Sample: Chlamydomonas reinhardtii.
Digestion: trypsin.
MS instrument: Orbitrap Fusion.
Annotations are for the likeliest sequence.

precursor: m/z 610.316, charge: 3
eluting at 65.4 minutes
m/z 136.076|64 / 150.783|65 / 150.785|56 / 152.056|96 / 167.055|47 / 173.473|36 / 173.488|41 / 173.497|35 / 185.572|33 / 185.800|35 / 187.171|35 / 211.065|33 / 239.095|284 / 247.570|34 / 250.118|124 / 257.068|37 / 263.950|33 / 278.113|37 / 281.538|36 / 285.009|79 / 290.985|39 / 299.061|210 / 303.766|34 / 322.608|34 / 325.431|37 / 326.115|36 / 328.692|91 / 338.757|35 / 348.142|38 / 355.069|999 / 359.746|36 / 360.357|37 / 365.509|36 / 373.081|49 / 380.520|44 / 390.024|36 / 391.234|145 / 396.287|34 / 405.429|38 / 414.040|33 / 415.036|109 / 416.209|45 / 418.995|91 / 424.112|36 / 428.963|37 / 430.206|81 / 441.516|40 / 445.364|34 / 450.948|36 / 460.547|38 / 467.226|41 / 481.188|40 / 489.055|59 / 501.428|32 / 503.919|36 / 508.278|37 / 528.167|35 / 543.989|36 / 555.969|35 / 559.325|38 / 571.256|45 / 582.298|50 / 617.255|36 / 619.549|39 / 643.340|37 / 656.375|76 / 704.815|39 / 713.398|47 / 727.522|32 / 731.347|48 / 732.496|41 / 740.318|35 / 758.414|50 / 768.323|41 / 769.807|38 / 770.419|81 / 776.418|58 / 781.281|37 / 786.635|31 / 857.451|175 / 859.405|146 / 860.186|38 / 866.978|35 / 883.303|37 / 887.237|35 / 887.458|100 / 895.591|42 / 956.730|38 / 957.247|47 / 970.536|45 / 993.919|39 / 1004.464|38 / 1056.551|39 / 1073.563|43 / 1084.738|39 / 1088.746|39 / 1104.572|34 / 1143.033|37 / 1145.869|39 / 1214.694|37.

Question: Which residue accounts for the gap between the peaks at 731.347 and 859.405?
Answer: Subtraction gives 128.058, which matches the residue mass of glutamine (Q) (128.059).

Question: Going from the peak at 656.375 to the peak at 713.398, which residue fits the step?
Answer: That is a gap of 57.023, so it matches glycine (G) (residue mass 57.021).

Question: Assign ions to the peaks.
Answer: 391.234 is y3 | 559.325 is y5 | 656.375 is y6 | 328.692 is y6 2+ | 713.398 is y7 | 770.419 is y8 | 857.451 is y9 | 970.536 is y10 | 776.418 is y15 2+ | 278.113 is b2 | 731.347 is b6 | 859.405 is b7 | 430.206 is b7 2+ | 250.118 is a2 | 136.076 is imm. Y

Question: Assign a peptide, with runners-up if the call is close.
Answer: NYERPAQISGGPPAPFK, 99%

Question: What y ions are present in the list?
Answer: y3, y5, y6, y7, y8, y9, y10 and y15.

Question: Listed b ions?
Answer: b2, b6 and b7.